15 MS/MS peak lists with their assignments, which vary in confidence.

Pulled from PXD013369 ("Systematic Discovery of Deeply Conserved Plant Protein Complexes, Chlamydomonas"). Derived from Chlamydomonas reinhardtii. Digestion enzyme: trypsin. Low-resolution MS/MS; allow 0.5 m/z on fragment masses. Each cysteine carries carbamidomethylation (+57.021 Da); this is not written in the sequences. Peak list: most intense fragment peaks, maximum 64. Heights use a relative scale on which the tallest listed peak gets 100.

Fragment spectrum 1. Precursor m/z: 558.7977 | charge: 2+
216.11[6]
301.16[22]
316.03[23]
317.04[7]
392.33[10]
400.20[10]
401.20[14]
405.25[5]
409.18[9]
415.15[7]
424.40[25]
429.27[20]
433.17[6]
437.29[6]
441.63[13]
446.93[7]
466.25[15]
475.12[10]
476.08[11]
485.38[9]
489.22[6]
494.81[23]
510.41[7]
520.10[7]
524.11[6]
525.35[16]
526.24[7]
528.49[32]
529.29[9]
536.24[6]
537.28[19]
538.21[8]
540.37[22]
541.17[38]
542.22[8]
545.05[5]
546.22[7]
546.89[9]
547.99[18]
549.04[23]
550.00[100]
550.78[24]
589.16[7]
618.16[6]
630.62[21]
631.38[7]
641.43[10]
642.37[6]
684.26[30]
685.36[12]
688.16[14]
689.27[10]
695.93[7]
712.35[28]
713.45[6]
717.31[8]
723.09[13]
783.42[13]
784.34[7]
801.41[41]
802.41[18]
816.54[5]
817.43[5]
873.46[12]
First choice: WECLVKPGK
Assignment confidence: 0.99
Bond coverage: 5 of 8; Source protein: 60S acidic ribosomal protein P0 (CHLRE_12g520500v5, A8J5Z0)
Identified fragments: y3 (301.16), b2 (316.03), y7++ (401.20), y4 (429.27), b3 (476.08), y5 (528.49), y5 isotope (529.29), prec-H2O++ (550.00), b4 (589.16), y6 (641.43), b5 (688.16), y7 (801.41), y7 isotope (802.41)

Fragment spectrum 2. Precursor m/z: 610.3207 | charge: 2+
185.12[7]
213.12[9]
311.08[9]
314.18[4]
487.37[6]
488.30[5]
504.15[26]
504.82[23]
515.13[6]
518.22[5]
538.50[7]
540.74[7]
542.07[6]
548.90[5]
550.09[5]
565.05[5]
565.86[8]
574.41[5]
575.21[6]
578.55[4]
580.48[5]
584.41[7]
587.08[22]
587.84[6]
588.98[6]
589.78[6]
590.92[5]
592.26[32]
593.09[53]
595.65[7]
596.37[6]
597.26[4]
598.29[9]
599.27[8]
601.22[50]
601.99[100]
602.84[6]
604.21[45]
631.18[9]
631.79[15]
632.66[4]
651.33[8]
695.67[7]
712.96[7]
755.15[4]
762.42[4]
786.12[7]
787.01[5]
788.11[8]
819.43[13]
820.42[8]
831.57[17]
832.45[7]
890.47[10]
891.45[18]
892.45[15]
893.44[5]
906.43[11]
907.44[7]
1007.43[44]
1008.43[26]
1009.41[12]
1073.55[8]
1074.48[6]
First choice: LVTSGCDNLIK
Assignment confidence: 0.99
Bond coverage: 6 of 10; Source protein: Uncharacterized protein (CHLRE_17g715750v5, A8JD99)
Identified fragments: a2 (185.12), b2 (213.12), b3 (314.18), y4 (487.37), y9++ (504.15), y5-H2O (584.41), prec-H2O++ (601.22), y6 (762.42), y7 (819.43), y7 isotope (820.42), y8 (906.43), y8 isotope (907.44), y9 (1007.43), y9 isotope (1008.43), b10 (1073.55), b10 isotope (1074.48)

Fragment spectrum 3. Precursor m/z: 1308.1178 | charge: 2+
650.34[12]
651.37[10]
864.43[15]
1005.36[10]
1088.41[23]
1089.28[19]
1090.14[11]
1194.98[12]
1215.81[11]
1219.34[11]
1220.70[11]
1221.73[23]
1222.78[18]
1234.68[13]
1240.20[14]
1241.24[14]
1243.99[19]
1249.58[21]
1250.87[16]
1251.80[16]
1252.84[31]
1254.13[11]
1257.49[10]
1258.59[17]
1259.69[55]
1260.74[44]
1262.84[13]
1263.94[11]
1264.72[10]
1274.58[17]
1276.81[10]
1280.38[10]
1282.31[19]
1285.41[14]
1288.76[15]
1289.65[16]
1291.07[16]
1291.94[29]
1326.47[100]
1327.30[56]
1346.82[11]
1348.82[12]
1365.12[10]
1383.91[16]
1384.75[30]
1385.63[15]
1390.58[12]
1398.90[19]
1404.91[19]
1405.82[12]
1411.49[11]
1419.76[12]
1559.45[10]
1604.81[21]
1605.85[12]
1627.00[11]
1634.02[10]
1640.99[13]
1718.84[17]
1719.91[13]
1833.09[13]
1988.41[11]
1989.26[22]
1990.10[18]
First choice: AADLVSEVLNGYYDQLDVADAMSR
Assignment confidence: 0.60
Identified fragments: y6 (650.34), y8 (864.43), y10-NH3 (1088.41), y10-NH3 isotope (1089.28), y11 (1220.70)

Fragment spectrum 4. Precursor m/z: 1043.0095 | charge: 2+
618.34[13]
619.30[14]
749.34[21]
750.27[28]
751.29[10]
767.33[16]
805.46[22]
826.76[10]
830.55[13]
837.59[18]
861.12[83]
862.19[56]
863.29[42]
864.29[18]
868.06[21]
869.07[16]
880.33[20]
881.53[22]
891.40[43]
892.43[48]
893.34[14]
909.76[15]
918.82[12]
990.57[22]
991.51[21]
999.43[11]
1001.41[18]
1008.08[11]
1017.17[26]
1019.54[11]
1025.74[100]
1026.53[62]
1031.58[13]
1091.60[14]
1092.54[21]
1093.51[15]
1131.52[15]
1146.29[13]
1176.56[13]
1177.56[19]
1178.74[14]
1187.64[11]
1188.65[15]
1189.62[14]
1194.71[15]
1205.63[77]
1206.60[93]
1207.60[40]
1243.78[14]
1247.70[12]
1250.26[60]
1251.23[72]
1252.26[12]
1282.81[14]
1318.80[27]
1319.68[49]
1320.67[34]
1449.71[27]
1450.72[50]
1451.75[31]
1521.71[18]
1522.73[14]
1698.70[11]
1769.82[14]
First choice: SYVNTAMINTVNEM(+15.99)LAAAR
Assignment confidence: 0.90
Bond coverage: 7 of 18; Source protein: Fe-assimilating protein 1 (h43, Q9LD42)
Identified fragments: b6-H2O (618.34), b6-NH3 (619.30), b7-H2O (749.34), b7-NH3 (750.27), b7-NH3 isotope (751.29), b7 (767.33), b8 (880.33), y8 (891.40), y9 (990.57), y18++ (999.43), y10 (1091.60), b11-H2O (1176.56), b11-NH3 (1177.56), b11-NH3 isotope (1178.74), y11-H2O (1187.64), b11 (1194.71), y11 (1205.63), y12 (1318.80), y13 (1449.71)

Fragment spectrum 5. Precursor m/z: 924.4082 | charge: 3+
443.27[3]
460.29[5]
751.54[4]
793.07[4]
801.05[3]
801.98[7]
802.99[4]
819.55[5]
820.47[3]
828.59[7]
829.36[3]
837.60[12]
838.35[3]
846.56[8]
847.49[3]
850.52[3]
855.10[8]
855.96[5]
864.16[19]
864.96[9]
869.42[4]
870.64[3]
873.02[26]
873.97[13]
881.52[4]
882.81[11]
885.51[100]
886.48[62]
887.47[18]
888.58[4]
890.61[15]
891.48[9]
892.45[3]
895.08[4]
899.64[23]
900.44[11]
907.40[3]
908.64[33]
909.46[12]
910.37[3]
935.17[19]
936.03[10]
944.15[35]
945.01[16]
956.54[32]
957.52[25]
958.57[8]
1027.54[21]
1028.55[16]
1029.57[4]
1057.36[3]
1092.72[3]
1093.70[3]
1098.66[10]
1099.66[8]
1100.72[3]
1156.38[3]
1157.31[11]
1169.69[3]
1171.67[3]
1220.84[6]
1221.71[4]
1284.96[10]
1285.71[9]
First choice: GHGAAASSDDGSSAGSTGEAAAAPEAQGAQGK
Assignment confidence: 0.90
Bond coverage: 11 of 31; Source protein: Uncharacterized protein (CHLRE_12g510550v5, A0A2K3D2L5)
Identified fragments: y5 (460.29), y18++ (801.05), b19++ (801.98), b20++ (837.60), b21-H2O++ (864.16), b10 (869.42), b21++ (873.02), y9 (885.51), y9 isotope (886.48), b22-H2O++ or y31-H2O+++ (899.64), b22++ (908.64), b23-H2O++ (935.17), b23++ (944.15), y10 (956.54), y10 isotope (957.52), y11 (1027.54), y11 isotope (1028.55), b26++ (1092.72), y12 (1098.66), y12 isotope (1099.66), y13 (1169.69), b14 (1171.67), b29++ (1220.84), b30++ (1284.96)

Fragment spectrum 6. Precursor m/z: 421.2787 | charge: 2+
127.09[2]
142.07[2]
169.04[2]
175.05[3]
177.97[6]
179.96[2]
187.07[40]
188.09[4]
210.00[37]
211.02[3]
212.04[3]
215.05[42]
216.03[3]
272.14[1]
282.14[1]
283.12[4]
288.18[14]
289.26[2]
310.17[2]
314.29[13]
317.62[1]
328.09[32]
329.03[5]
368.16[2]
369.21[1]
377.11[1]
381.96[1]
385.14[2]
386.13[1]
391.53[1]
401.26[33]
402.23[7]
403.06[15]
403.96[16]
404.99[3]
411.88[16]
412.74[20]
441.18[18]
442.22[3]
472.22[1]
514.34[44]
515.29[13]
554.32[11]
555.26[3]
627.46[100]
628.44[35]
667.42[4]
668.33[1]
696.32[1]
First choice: DVLLLLR
Assignment confidence: 0.98
Bond coverage: 5 of 6; Source protein: Uncharacterized protein (CHLRE_04g217904v5, A0A2K3DTE5)
Identified fragments: y1 (175.05), a2 (187.07), b2 (215.05), y2 (288.18), y5++ (314.29), b3 (328.09), y3 (401.26), y3 isotope (402.23), b4 (441.18), b4 isotope (442.22), y4 (514.34), y4 isotope (515.29), b5 (554.32), b5 isotope (555.26), y5 (627.46), y5 isotope (628.44), b6 (667.42), b6 isotope (668.33)

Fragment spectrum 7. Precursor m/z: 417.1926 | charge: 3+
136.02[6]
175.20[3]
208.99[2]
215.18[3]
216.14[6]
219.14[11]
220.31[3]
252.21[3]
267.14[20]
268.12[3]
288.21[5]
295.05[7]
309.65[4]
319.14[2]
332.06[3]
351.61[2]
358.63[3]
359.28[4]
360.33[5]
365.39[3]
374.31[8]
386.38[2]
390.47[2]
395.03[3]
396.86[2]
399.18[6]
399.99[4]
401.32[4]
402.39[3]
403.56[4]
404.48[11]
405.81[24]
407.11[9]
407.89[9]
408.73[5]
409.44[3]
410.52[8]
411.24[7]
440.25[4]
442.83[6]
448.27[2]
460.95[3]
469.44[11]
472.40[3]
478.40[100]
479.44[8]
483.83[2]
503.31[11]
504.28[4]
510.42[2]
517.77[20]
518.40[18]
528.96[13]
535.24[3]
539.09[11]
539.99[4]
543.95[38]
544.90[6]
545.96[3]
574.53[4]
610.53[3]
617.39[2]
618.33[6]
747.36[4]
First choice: YMAHDESGALR
Assignment confidence: 0.99
Bond coverage: 6 of 10; Source protein: Small ribosomal subunit protein uS17c (CHLRE_02g118950v5, A8JGS2)
Identified fragments: y1 (175.20), a2 (267.14), y2 (288.21), b2 (295.05), y3 (359.28), b6++ or y7++ (374.31), y9-H2O++ (469.44), y9++ (478.40), y5 or b4 (503.31), y10++ (543.95), b5 (618.33)

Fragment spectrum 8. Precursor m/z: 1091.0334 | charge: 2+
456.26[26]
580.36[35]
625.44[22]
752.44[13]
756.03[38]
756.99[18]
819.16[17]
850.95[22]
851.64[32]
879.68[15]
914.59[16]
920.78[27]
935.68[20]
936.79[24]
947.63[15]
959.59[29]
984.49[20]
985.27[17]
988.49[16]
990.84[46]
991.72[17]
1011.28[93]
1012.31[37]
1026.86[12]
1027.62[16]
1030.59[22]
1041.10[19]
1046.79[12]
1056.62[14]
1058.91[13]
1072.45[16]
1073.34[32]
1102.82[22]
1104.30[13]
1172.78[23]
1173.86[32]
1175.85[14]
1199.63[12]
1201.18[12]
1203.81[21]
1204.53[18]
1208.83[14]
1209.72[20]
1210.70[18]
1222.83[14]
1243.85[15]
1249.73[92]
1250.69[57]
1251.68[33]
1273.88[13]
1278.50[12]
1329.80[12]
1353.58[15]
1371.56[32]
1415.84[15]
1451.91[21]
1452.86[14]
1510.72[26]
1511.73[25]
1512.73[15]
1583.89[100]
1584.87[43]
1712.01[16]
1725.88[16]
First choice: GAGGVGAGAPAGDAAAATADTDPALR
Assignment confidence: 0.90
Bond coverage: 9 of 25; Source protein: histone acetyltransferase (CHLRE_06g256200v5, A8HY46)
Identified fragments: y4 (456.26), b9-H2O (580.36), y18-H2O++ (819.16), y21++ (920.78), y9 (959.59), y10 (1030.59), y12 (1172.78), y13 (1243.85), y15 (1415.84), y17 (1583.89), y17 isotope (1584.87), y19 (1712.01), b22 (1725.88)

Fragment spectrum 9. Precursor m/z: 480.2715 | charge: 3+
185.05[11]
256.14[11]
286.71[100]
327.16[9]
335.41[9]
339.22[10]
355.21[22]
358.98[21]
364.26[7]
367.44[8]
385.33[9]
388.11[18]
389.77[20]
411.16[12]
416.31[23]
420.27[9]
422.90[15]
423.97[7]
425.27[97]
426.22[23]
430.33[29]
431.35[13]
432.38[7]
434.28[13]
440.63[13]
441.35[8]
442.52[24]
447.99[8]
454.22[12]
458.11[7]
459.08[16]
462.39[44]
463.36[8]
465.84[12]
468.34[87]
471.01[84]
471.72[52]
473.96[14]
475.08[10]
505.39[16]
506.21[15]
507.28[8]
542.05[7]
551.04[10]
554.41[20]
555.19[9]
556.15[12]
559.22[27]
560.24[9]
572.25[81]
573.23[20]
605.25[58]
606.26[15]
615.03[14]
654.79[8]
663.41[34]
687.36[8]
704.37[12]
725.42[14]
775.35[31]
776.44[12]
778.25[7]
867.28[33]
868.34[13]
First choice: LPKPASTGQEAALR
Assignment confidence: 0.99
Bond coverage: 7 of 13; Source protein: S1 motif domain-containing protein (CHLRE_10g432200v5, A8IB56)
Identified fragments: b3 (339.22), y3 (358.98), y4 (430.33), b9++ (440.63), b10++ (505.39), y11++ (551.04), y5 (559.22), y5 isotope (560.24), y12++ (615.03), y13++ (663.41), y6 (687.36)

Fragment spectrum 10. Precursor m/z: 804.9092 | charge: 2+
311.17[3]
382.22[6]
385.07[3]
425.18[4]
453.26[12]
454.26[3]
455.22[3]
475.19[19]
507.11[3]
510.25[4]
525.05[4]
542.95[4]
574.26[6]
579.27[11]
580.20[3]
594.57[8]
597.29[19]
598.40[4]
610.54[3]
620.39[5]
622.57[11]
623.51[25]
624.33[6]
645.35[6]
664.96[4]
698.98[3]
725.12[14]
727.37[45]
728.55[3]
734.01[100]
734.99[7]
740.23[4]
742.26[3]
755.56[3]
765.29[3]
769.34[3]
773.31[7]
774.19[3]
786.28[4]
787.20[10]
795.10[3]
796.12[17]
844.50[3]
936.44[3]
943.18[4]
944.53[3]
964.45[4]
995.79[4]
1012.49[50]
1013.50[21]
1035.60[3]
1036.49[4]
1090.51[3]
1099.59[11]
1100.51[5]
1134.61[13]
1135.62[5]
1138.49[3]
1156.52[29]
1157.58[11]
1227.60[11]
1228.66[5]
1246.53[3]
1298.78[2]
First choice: AAPAAAGSPAAQAVGGADR
Assignment confidence: 0.99
Bond coverage: 12 of 18; Source protein: Phospholipid:diacylglycerol transferase (PDAT1, H6V961)
Identified fragments: b4 (311.17), b5 (382.22), a6 (425.18), b6 (453.26), b6 isotope (454.26), y5 (475.19), b7 (510.25), y6 (574.26), b8-H2O (579.27), b8-H2O isotope (580.20), b8 (597.29), b8 isotope (598.40), y7 (645.35), y17-H2O++ (725.12), y17++ (734.01), b10 (765.29), y18++ (769.34), y8 (773.31), y8 isotope (774.19), prec-H2O++ (796.12), y9 (844.50), a12 (936.44), b12 (964.45), y11 (1012.49), y11 isotope (1013.50), b13 (1035.60), y12 (1099.59), y12 isotope (1100.51), b14 (1134.61), b14 isotope (1135.62), y13-H2O (1138.49), y13 (1156.52), y13 isotope (1157.58), y14 (1227.60), y14 isotope (1228.66), y15 (1298.78)

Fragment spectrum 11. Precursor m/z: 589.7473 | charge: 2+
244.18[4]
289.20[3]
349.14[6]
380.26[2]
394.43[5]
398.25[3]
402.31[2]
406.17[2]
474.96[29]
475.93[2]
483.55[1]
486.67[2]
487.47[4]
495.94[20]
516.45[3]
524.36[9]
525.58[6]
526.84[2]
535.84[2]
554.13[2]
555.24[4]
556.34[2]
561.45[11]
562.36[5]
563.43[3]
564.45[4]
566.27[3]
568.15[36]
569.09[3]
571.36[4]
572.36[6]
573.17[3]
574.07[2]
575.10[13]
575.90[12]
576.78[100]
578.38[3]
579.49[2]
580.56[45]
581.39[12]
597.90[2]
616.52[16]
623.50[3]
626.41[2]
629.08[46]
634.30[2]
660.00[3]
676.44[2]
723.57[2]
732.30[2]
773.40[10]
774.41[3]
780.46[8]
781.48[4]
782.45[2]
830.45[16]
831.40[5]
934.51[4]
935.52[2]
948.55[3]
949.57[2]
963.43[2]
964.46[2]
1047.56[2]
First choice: MGCGPNCLNR
Assignment confidence: 0.99
Bond coverage: 6 of 9; Source protein: Histone-lysine N-methyltransferase (CHLRE_07g322450v5, A0A2K3DJ44)
Identified fragments: y2 (289.20), b3 (349.14), y3 (402.31), y8++ (495.94), y9++ (524.36), prec-H2O++ (580.56), y6 (773.40), y6 isotope (774.41), y7 (830.45), y7 isotope (831.40), y9 (1047.56)

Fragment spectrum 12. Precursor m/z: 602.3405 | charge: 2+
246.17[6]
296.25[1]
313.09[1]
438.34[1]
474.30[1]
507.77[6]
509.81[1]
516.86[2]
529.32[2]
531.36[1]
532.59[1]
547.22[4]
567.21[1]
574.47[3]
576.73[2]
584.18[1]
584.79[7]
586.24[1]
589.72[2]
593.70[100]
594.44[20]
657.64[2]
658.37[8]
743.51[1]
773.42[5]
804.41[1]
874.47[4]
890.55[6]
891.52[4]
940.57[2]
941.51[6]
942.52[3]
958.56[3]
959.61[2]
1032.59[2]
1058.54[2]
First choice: QGKPYVAVDVK
Assignment confidence: 0.99
Bond coverage: 3 of 10
Identified fragments: y2 (246.17), b5 (574.47), prec-H2O++ (593.70), y8 (890.55), y8 isotope (891.52), b9-H2O (940.57), b9-NH3 (941.51), b9-NH3 isotope (942.52), b9 (958.56), b9 isotope (959.61), y10-NH3 (1058.54)

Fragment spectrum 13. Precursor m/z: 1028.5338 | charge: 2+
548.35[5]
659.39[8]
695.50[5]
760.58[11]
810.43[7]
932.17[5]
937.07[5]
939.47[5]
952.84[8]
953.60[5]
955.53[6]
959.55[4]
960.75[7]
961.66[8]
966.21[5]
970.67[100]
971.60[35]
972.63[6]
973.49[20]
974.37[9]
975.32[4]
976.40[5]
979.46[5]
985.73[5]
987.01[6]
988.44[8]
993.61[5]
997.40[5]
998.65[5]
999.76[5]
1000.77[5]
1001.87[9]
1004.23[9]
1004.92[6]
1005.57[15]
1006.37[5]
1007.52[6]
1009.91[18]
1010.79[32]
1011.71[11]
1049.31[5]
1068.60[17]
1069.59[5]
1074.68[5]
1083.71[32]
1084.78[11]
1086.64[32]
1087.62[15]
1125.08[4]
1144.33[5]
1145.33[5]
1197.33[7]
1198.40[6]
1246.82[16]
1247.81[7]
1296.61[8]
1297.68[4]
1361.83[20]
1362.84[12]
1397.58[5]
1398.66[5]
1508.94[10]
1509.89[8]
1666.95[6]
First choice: AFTDLFDYLPLTGLVENK
Assignment confidence: 0.90
Bond coverage: 8 of 17; Source protein: Serine/threonine-protein phosphatase (CHLRE_03g199983v5, A8JBP0)
Identified fragments: b5 (548.35), y6 (659.39), b6 (695.50), y7 (760.58), b7 (810.43), b8-H2O (955.53), y9 (970.67), y9 isotope (971.60), b8 (973.49), b8 isotope (974.37), b9-H2O (1068.60), b9-H2O isotope (1069.59), y10 (1083.71), y10 isotope (1084.78), b9 (1086.64), b9 isotope (1087.62), y11 (1246.82), y11 isotope (1247.81), b11 (1296.61), b11 isotope (1297.68), y12 (1361.83), y12 isotope (1362.84), y13 (1508.94), y13 isotope (1509.89), b15 (1666.95)

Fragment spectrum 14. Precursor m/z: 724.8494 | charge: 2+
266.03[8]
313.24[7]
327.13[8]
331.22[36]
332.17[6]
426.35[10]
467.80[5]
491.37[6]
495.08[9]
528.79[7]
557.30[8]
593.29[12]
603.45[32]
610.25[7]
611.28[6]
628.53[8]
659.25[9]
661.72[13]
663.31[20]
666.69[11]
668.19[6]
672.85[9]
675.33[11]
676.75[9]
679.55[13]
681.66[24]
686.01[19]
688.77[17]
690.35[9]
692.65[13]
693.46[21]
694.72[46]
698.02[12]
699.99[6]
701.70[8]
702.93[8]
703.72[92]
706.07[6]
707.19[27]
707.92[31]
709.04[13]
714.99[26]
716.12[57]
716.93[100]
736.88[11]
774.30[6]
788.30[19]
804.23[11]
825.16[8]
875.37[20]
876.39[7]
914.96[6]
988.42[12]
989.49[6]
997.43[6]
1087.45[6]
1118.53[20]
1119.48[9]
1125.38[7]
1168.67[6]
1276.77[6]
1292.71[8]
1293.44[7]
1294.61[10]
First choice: NETVLASCGADRR
Assignment confidence: 0.99
Bond coverage: 3 of 12; Source protein: Histone-binding protein RBBP4-like N-terminal domain-containing protein (CHLRE_12g523200v5, A8J5R1)
Identified fragments: y2-H2O (313.24), b3-H2O (327.13), y2 (331.22), b4-H2O (426.35), y11++ (603.45), b6-H2O (610.25), prec-H2O++ (716.12), y7-NH3 (804.23), b8 (875.37), b8 isotope (876.39), y9-NH3 (988.42), y9-NH3 isotope (989.49), y10-NH3 (1087.45), b11 (1118.53), b11 isotope (1119.48)

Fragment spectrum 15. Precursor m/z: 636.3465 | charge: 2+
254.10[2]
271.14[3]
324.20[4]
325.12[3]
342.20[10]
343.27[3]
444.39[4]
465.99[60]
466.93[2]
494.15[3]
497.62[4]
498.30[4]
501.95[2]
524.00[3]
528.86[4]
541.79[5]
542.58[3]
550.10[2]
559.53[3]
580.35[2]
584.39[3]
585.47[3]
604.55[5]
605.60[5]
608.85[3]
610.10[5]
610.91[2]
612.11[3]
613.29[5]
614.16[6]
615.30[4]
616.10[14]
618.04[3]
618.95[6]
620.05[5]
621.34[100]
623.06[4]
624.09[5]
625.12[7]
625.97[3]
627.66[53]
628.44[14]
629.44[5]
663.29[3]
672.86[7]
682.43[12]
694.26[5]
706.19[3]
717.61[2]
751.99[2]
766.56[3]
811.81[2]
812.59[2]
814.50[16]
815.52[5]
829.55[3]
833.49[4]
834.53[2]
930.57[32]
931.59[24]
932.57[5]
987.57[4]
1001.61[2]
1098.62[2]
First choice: QAAAPPPPAQPAR
Assignment confidence: 0.90
Bond coverage: 3 of 12; Source protein: V-SNARE coiled-coil homology domain-containing protein (CHLRE_12g558250v5, A0A2K3D5P0)
Identified fragments: b3-NH3 (254.10), b3 (271.14), b4-H2O (324.20), b4 (342.20), y9++ (465.99), b7-NH3 (616.10), prec-H2O++ (627.66), y8 (833.49), y8 isotope (834.53), y9 (930.57), y9 isotope (931.59), y10 (1001.61)